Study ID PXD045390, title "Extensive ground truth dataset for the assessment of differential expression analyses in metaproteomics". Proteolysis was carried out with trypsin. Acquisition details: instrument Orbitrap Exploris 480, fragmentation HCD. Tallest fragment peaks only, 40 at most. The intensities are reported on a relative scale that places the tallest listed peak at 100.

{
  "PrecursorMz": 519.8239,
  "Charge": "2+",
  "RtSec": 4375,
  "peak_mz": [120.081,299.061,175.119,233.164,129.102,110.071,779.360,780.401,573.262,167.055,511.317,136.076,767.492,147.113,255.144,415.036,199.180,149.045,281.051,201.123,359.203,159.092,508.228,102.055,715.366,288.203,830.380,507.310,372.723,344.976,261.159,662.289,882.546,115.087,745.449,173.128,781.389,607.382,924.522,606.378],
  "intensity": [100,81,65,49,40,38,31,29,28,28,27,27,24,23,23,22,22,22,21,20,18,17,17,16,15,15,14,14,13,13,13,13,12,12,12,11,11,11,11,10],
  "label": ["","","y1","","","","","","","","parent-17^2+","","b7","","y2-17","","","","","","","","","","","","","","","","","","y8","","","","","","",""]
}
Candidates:
1. RDLVGLLPR 90%
PTMs: none; Molecular formula: C46H83N15O12; Calculated mass: 1037.6346 Da; Cleavages seen: 3 of 8; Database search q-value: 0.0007